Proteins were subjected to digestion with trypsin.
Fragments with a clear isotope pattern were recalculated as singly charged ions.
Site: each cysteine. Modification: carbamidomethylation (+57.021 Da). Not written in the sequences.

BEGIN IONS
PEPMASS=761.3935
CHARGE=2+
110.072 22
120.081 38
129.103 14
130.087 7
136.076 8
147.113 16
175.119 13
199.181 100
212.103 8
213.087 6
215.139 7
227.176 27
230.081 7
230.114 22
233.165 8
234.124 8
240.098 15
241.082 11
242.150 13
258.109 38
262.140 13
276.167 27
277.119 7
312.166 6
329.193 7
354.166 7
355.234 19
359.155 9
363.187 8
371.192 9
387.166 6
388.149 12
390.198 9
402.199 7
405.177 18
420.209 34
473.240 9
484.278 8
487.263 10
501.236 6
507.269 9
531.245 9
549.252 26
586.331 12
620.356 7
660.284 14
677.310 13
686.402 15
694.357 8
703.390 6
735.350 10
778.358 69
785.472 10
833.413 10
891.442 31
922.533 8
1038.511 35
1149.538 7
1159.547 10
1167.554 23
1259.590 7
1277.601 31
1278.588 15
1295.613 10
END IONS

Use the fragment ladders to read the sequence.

The precursor at m/z 761.3935 with charge 2+ has a neutral mass of 1520.772 Da.

In the y series, reading runs from the C-terminus and begins at water plus a proton (19.018):
y1 147.113: +128.095 = K
y2 262.140: +115.027 = D
y3 363.187: +101.047 = T
y4 420.209: +57.022 = G
y5 549.252: +129.043 = E
y6 677.310: +128.058 = Q
y7 778.358: +101.048 = T
y8 891.442: +113.084 = L/I
y9 1038.511: +147.069 = F
y10 1167.554: +129.043 = E
y11 1295.613: +128.059 = Q
Step from the final y ion to the whole peptide (MH+): 226.17 = maybe L/I + L/I

The b ions, taken from the N-terminus, build up from a proton (1.007):
b2 227.176: +226.169 = maybe L/I + L/I
b3 355.234: +128.058 = Q
b4 484.278: +129.044 = E

Sequence with mass gaps: <226.169>QEFLTQEGTDK. Leu and Ile weigh the same, so both are written L.

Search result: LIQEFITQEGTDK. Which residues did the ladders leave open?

226.169 = LI (calculated 226.168)
Calculated mass 1520.772 Da; observed 1520.772 Da.

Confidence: almost certain, 99%
Annotation: F immonium = 120.081, y(1)-H2O = 129.103, y(1)-NH3 = 130.087, y(1) = 147.113, a(2) = 199.181, internal TQ-H2O = 212.103, internal IT = 215.139, b(2) = 227.176, internal TQ = 230.114, internal QE-H2O = 240.098, internal IQ = 242.150, internal QE = 258.109, y(2) = 262.140, internal EF = 277.119, b(3) = 355.234, internal TQE = 359.155, y(3) = 363.187, internal IQE = 371.192, internal QEF-H2O = 387.166, y(4)-H2O = 402.199, internal QEF = 405.177, y(4) = 420.209, b(4) = 484.278, y(5)-H2O = 531.245, y(5) = 549.252, y(6)-NH3 = 660.284, y(6) = 677.310, y(7) = 778.358, y(8) = 891.442, y(9) = 1038.511, y(10)-H2O = 1149.538, y(10) = 1167.554, y(11)-H2O = 1277.601, y(11)-NH3 = 1278.588, y(11) = 1295.613